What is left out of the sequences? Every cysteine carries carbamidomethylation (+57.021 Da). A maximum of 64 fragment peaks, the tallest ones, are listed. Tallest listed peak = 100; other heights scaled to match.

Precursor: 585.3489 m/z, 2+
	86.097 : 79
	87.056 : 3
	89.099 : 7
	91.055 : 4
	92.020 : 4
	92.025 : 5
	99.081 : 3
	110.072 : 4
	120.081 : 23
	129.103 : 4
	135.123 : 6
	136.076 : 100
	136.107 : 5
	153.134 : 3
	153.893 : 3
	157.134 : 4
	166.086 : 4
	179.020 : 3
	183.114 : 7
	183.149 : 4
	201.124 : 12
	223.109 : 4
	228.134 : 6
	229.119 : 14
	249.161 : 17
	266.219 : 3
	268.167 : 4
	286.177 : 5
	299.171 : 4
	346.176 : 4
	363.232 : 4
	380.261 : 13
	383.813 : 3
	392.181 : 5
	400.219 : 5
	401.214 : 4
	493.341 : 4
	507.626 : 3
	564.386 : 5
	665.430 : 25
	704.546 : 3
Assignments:
153.134 y(1)
266.219 y(2)
380.261 y(3)
493.341 y(4)
564.386 y(5)
665.430 y(6)
229.119 b(2)
392.181 b(3)
135.123 y(1)-H2O
136.107 y(1)-NH3
363.232 y(3)-NH3
201.124 a(2)
228.134 internal LN
268.167 internal ITA-H2O
286.177 internal ITA
299.171 internal ALN
400.219 internal TALN
86.097 Imm-L/I
87.056 Imm-N
136.076 Imm-Y
What it could be:
#1 LDYITALNIK[Label:13C(6)] - 0.99
Chemical formula: C48[13C]6H90N12O16
Bond coverage: 8 of 9
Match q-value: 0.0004
Measured neutral mass: 1168.683 Da

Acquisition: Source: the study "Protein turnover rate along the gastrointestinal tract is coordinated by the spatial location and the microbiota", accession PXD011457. Source species: Mus musculus. The sample was digested using trypsin. The experiment used HCD for fragmentation.